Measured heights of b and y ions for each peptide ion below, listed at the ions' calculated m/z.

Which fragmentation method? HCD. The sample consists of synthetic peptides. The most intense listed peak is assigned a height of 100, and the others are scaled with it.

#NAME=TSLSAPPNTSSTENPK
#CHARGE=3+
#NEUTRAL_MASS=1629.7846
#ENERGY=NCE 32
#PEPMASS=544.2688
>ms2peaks
189.0870 = 100 <b2>
244.1656 = 60 <y2>
675.3308 = 42 <y6>
977.4534 = 33 <y9>
586.2831 = 31 <y11(2+)>
588.2988 = 24 <y5>
762.3629 = 20 <y7>
557.2930 = 20 <b6>
147.1128 = 16 <y1>
358.2085 = 15 <y3>
489.2303 = 13 <y9(2+)>
863.4105 = 13 <y8>
460.2402 = 12 <b5>
487.2511 = 9 <y4>
389.2031 = 9 <b4>
537.7567 = 8 <y10(2+)>
END

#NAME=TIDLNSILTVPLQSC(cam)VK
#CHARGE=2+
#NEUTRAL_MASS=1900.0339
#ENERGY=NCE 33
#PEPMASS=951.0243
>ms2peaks
831.4393 = 100 <y7>
1144.6394 = 38 <y10>
330.1660 = 30 <b3>
1031.5554 = 27 <y9>
930.5077 = 15 <y8>
493.2439 = 13 <y4>
215.1390 = 9 <b2>
621.3025 = 8 <y5>
1257.7235 = 8 <y11>
1344.7555 = 6 <y12>
406.2119 = 5 <y3>
1458.7985 = 5 <y13>
644.3250 = 5 <b6>
443.2500 = 4 <b4>
734.3865 = 3 <y6>
147.1128 = 3 <y1>
757.4091 = 3 <b7>
246.1812 = 2 <y2>
END

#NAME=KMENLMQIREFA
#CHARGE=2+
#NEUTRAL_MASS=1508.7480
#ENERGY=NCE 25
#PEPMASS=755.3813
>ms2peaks
710.8574 = 100 <b11(2+)>
894.4502 = 84 <y7>
747.3528 = 84 <b6>
1250.6198 = 62 <y10>
763.4097 = 51 <y6>
1381.6603 = 49 <y11>
1121.5771 = 49 <y9>
522.2671 = 49 <y4>
637.3232 = 42 <b10(2+)>
635.3511 = 35 <y5>
616.3123 = 31 <b5>
1007.5342 = 31 <y8>
389.1853 = 27 <b3>
572.8019 = 24 <b9(2+)>
988.4954 = 23 <b8>
260.1427 = 21 <b2>
875.4114 = 16 <b7>
691.3338 = 8 <y11(2+)>
503.2282 = 7 <b4>
END

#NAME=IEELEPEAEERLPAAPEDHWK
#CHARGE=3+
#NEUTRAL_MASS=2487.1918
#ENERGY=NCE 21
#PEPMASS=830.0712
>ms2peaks
937.9552 = 100 <y16(2+)>
614.3032 = 27 <b5>
243.1339 = 27 <b2>
1123.5398 = 26 <y19(2+)>
1002.4765 = 25 <y17(2+)>
372.1765 = 22 <b3>
1059.0186 = 15 <y18(2+)>
485.2606 = 11 <b4>
1050.5004 = 5 <y9>
525.7538 = 4 <y9(2+)>
811.3734 = 4 <y6>
1188.0612 = 4 <y20(2+)>
719.8566 = 4 <b12(2+)>
470.2510 = 3 <y3>
824.9075 = 3 <y14(2+)>
839.4202 = 3 <b15(2+)>
889.4288 = 2 <y15(2+)>
724.8677 = 2 <y12(2+)>
789.3890 = 2 <y13(2+)>
663.3146 = 2 <b11(2+)>
882.4105 = 1 <y7>
1438.7061 = 1 <b12>
953.4476 = 1 <y8>
660.3464 = 1 <y11(2+)>
585.2780 = 1 <y4>
1163.5844 = 1 <y10>
147.1128 = 1 <y1>
803.9016 = 1 <b14(2+)>
406.1903 = 1 <y6(2+)>
768.3831 = 1 <b13(2+)>
711.3560 = 1 <b6>
911.4357 = 1 <b8>
333.1921 = 1 <y2>
1171.5504 = 1 <b20(2+)>
1009.9813 = 1 <b18(2+)>
END

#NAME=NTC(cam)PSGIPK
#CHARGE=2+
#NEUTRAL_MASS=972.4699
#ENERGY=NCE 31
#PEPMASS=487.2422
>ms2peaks
598.3559 = 100 <y6>
244.1656 = 94 <y2>
758.3865 = 40 <y7>
216.0979 = 23 <b2>
147.1128 = 12 <y1>
379.6969 = 10 <y7(2+)>
376.1285 = 8 <b3>
501.3031 = 8 <y5>
299.6816 = 7 <y6(2+)>
414.2711 = 5 <y4>
859.4342 = 4 <y8>
357.2496 = 2 <y3>
END

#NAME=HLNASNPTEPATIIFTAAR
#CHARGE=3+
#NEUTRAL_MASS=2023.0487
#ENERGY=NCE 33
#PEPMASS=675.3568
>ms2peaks
1060.6150 = 100 <y10>
637.3052 = 72 <b6>
678.3933 = 62 <y6>
565.3093 = 42 <y5>
964.4483 = 36 <b9>
892.5251 = 34 <y8>
791.4774 = 26 <y7>
1189.6576 = 19 <y11>
963.5622 = 16 <y9>
175.1190 = 16 <y1>
418.2408 = 14 <y4>
251.1503 = 14 <b2>
436.2303 = 10 <b4>
530.8111 = 10 <y10(2+)>
523.2623 = 9 <b5>
835.4057 = 7 <b8>
317.1932 = 6 <y3>
1290.7052 = 3 <y12>
246.1561 = 2 <y2>
1233.5858 = 2 <b12>
365.1932 = 2 <b3>
END

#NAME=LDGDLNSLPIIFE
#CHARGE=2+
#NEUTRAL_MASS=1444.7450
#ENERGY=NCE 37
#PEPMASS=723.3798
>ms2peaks
295.1288 = 100 <y2>
148.0604 = 43 <y1>
401.1667 = 18 <b4>
715.3257 = 16 <b7>
828.4098 = 13 <b8>
514.2507 = 7 <b5>
229.1183 = 7 <b2>
618.3497 = 7 <y5>
925.4625 = 5 <b9>
628.2937 = 4 <b6>
286.1397 = 4 <b3>
408.2129 = 4 <y3>
1038.5466 = 3 <b10>
END

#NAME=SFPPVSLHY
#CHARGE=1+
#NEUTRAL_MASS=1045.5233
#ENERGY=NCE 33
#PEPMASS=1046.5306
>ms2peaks
812.4301 = 100 <y7>
319.1401 = 60 <y2>
519.2562 = 18 <y4>
715.3774 = 16 <y6>
432.2242 = 9 <y3>
865.4567 = 8 <b8>
235.1077 = 7 <b2>
728.3978 = 5 <b7>
332.1605 = 4 <b3>
528.2817 = 3 <b5>
615.3137 = 3 <b6>
618.3246 = 3 <y5>
429.2133 = 3 <b4>
959.4985 = 2 <y8>
END

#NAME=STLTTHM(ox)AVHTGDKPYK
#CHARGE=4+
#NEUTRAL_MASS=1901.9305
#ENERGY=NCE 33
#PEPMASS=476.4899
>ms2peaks
189.0870 = 100 <b2>
407.2289 = 93 <y3>
147.1128 = 90 <y1>
808.4199 = 88 <y7>
467.2311 = 79 <y12(3+)>
700.3430 = 63 <y12(2+)>
707.3723 = 61 <y6>
572.2909 = 60 <y15(3+)>
534.5962 = 57 <y14(3+)>
750.8668 = 53 <y13(2+)>
631.8135 = 45 <y11(2+)>
801.3907 = 44 <y14(2+)>
500.9136 = 40 <y13(3+)>
473.2431 = 30 <y8(2+)>
310.1761 = 30 <y2>
945.4789 = 26 <y8>
558.2958 = 22 <y10(2+)>
404.7136 = 21 <y7(2+)>
627.3008 = 17 <b12(2+)>
531.9279 = 15 <b15(3+)>
650.3508 = 14 <y5>
1115.5844 = 13 <y10>
1262.6198 = 10 <y11>
END

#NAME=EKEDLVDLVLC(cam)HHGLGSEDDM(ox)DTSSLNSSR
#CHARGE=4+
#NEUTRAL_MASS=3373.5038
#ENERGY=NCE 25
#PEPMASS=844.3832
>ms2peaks
750.3741 = 100 <y7>
663.3420 = 66 <y6>
463.2259 = 50 <y4>
851.4218 = 44 <y8>
842.0370 = 43 <b22(3+)>
875.7196 = 37 <b23(3+)>
966.4487 = 36 <y9>
576.3100 = 31 <y5>
803.6948 = 23 <b21(3+)>
349.1830 = 19 <y3>
1039.7960 = 17 <y28(3+)>
754.6829 = 15 <b20(3+)>
829.3938 = 12 <b7>
1131.5208 = 11 <b20(2+)>
904.7303 = 10 <b24(3+)>
1074.0073 = 9 <b19(2+)>
849.3797 = 9 <y23(3+)>
557.2457 = 8 <y10(2+)>
426.2145 = 8 <y8(2+)>
672.2726 = 8 <y12(2+)>
262.1510 = 7 <y2>
175.1190 = 7 <y1>
375.6907 = 6 <y7(2+)>
714.3668 = 5 <b6>
716.3406 = 5 <b19(3+)>
1016.4938 = 5 <b18(2+)>
879.9458 = 4 <b15(2+)>
1009.4500 = 4 <b27(3+)>
1113.4841 = 4 <y10>
387.1874 = 4 <b3>
887.7220 = 4 <y24(3+)>
920.7448 = 4 <y25(3+)>
933.7410 = 4 <b25(3+)>
1262.5520 = 4 <b22(2+)>
823.4037 = 4 <b14(2+)>
1228.5110 = 4 <y11>
258.1448 = 3 <b2>
1167.4897 = 3 <y21(2+)>
614.7592 = 3 <y11(2+)>
1205.0385 = 3 <b21(2+)>
942.4778 = 3 <b8>
971.4357 = 3 <b26(3+)>
502.2144 = 3 <b4>
794.8931 = 3 <b13(2+)>
1110.9476 = 2 <y20(2+)>
483.7280 = 2 <y9(2+)>
908.4565 = 2 <b16(2+)>
951.9725 = 2 <b17(2+)>
996.7819 = 2 <y27(3+)>
1041.5463 = 2 <b9>
288.6586 = 2 <y5(2+)>
1400.1078 = 2 <b25(2+)>
778.6622 = 1 <y21(3+)>
332.1747 = 1 <y6(2+)>
1313.0758 = 1 <b23(2+)>
1343.5380 = 1 <y12>
677.9984 = 1 <b18(3+)>
1030.9324 = 1 <y19(2+)>
586.9663 = 1 <b15(3+)>
893.8734 = 1 <y17(2+)>
1154.6304 = 1 <b10>
958.4395 = 1 <y26(3+)>
521.2768 = 1 <b9(2+)>
END